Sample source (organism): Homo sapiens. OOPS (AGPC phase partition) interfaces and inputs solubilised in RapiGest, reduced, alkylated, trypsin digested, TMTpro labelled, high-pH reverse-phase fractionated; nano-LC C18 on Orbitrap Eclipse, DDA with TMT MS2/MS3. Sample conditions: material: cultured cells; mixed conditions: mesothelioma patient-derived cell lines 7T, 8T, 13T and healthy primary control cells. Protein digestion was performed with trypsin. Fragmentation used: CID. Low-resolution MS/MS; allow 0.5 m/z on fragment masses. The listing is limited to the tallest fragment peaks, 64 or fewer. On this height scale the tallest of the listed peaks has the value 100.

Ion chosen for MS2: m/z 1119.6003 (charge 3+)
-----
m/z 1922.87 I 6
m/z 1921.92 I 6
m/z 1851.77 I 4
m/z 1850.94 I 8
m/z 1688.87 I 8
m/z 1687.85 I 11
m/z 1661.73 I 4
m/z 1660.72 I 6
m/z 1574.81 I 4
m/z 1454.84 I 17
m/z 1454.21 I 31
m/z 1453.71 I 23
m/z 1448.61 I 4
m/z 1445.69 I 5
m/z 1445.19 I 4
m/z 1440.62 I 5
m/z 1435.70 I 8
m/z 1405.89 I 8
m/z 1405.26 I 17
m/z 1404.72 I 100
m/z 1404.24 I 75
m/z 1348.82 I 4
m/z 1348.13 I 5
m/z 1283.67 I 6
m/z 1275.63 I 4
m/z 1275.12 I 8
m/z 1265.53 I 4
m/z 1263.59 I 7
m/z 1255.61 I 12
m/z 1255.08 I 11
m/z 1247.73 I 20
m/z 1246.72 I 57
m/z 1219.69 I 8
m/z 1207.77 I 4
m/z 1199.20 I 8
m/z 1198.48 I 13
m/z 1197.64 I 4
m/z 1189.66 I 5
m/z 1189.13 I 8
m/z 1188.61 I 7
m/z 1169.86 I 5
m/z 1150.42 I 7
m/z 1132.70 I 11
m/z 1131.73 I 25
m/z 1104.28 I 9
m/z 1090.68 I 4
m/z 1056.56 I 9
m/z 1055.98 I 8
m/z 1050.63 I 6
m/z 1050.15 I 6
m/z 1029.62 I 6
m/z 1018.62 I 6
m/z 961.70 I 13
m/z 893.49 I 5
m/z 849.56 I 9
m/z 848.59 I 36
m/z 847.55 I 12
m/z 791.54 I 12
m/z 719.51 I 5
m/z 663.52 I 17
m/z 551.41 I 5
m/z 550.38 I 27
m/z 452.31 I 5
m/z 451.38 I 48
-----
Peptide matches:
1. (tmtpro)-TVTLQGNLDPC(cam)ALYASEEEIGQLVK(tmtpro) (0.99)
Calculated mass: 3355.7831 Da
Intensity explained: 62%
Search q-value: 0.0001
Protein: Uroporphyrinogen decarboxylase (UROD, P06132)
Measured neutral mass: 3355.779 Da
Labelled peaks: 451.38 y1, 550.38 y2, 663.52 y3, 791.54 y4, 848.59 y5, 961.70 y6, 1090.68 y7, 1219.69 y8, 1348.82 y9, 1435.70 y10, 1055.98 y16++, 719.51 b4, 847.55 b5, 1018.62 b7, 1131.73 b8, 1246.72 b9, 1574.81 b12, 1687.85 b13, 1850.94 b14, 1921.92 b15, 1198.48 b19++, 1255.08 b20++, 1283.67 b21++, 1404.24 b23++, 1454.21 b24++, 452.31 y1 M+1, 551.41 y2 M+1, 849.56 y5 M+1, 1132.70 b8 M+1, 1247.73 b9 M+1, 1688.87 b13 M+1, 1851.77 b14 M+1, 1922.87 b15 M+1